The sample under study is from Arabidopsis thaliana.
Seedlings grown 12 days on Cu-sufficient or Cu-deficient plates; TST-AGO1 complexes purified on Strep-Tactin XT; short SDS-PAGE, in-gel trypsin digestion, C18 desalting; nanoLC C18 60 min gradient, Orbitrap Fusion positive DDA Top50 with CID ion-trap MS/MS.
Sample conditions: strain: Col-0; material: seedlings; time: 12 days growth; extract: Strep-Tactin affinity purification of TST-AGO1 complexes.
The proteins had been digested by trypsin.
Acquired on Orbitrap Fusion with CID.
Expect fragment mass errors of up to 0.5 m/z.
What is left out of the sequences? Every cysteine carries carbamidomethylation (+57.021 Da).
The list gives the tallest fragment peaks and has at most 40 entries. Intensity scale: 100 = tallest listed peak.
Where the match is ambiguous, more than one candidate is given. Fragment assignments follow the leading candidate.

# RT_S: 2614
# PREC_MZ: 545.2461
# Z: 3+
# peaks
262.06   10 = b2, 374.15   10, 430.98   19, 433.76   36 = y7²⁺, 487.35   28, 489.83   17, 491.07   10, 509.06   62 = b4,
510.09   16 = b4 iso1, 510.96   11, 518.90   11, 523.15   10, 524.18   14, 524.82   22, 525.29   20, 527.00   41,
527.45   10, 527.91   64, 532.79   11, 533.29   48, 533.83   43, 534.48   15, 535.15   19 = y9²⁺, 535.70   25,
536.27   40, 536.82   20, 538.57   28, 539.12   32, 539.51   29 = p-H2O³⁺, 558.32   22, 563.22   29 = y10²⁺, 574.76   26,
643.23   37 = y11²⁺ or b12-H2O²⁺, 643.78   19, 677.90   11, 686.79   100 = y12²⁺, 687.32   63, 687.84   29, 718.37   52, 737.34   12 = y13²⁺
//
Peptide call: CTSCGSDFGAFIRR (99%)
PTMs: only the fixed ones
Elemental formula: C67H104N22O22S2
Theoretical neutral mass: 1632.7137 Da
Intensity explained: 31%
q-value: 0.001